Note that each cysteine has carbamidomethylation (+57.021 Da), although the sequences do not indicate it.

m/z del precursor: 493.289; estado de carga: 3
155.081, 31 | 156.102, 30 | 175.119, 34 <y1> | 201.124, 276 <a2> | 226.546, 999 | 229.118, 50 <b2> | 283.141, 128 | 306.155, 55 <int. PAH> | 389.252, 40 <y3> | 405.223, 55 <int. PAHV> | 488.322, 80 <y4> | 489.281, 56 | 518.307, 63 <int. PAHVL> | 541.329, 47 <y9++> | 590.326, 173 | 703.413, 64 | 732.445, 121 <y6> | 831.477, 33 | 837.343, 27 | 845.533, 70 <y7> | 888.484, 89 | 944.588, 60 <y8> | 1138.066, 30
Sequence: DIPAHVLPFVITR - secure, 99%
Modified residues: none; Theoretical neutral mass: 1476.8453 Da; Bond coverage: 8 of 12; From protein: K Homology domain-containing protein (FOMPIDRAFT_1024915, S8FH79); Position in protein: 265-277; Observed mass: 1476.845 Da; Order not shown by the fragments: D1-I2, P3-A4, P8-F9, I11-T12

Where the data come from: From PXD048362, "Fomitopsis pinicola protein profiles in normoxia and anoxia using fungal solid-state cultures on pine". The sample was taken from Fomitopsis pinicola. Digestion of the proteins employed trypsin. What were the spectra measured on? Orbitrap Exploris 480.